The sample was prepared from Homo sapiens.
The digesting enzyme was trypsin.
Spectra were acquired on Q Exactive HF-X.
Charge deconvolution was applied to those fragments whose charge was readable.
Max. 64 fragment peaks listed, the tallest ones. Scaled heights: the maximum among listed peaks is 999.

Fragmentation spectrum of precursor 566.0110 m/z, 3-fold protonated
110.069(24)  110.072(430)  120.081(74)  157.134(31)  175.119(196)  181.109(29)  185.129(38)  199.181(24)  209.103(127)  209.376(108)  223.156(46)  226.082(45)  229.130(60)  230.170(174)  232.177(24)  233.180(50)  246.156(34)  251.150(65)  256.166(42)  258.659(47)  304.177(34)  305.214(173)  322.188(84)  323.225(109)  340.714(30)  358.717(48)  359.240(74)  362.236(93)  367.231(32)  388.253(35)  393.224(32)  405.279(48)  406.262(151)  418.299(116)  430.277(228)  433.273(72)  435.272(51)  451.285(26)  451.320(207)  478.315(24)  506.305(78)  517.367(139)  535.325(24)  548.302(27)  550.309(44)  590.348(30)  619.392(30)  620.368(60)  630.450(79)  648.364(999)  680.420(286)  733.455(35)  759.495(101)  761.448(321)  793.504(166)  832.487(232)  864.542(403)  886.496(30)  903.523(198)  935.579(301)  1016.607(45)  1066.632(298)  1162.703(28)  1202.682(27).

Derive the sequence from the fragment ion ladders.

The uncharged mass of the precursor at m/z 566.0110 (3+) is 1695.011 Da.

y-ion ladder, read starting at the C-terminus, from H2O plus a proton (19.018):
y1 175.119: +156.101 = R
y2 246.156: +71.037 = A
y3 359.240: +113.084 = L/I
y4 430.277: +71.037 = A
y6 680.420: +250.143 = a gap that could be H + L/I
y7 793.504: +113.084 = L/I
y8 864.542: +71.038 = A
y9 935.579: +71.037 = A
y11 1162.703: +227.124 = a gap that could be A + R, or L/I + N, or Q + V
Gap between the last y ion and the whole peptide (MH+): 533.32 = a gap that could be Q + T, after taking off the terminal +304.21

Reading the b ions from the N-terminus, with a proton (1.007) as the start:
b1 406.262: +405.255 = T with the terminal +304.21
b3 648.364: +242.102 = a gap that could be N + Q
b4 761.448: +113.084 = L/I
b5 832.487: +71.039 = A
b6 903.523: +71.036 = A
b7 1016.607: +113.084 = L/I

Joining the ladders at b 406.262 and y 1162.703: 128.06 = Q
Joining the ladders at b 648.364 and y 1162.703: 114.04 = N

Partial sequence: (tmtpro)-TQNLAAL[250.143 Da]ALAR. Leu and Ile weigh the same, so both are written L.

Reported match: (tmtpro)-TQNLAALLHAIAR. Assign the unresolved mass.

- LH: calculated 250.143, observed 250.143
Its calculated mass is 1695.012 Da, and the precursor gives 1695.011.

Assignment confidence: near certain, 99%
What each peak is: {"110.072": "imm(H)", "157.134": "int(LA-CO)", "175.119": "y_1+", "181.109": "int(HA-CO)", "185.129": "int(LA)", "209.103": "int(HA)", "223.156": "int(LH-CO)", "229.130": "y_2-NH3+", "246.156": "y_2+", "251.150": "int(LH)", "256.166": "int(LAA)", "305.214": "tag ion", "322.188": "int(LHA)", "340.714": "y_6++", "359.240": "y_3+", "393.224": "int(HAIA)", "406.262": "b_1+", "430.277": "y_4+", "435.272": "int(ALLH)", "550.309": "y_5-NH3+", "620.368": "a_3+", "648.364": "b_3+", "680.420": "y_6+", "733.455": "a_4+", "761.448": "b_4+", "793.504": "y_7+", "832.487": "b_5+", "864.542": "y_8+", "886.496": "b_6-NH3+", "903.523": "b_6+", "935.579": "y_9+", "1016.607": "b_7+", "1162.703": "y_11+"}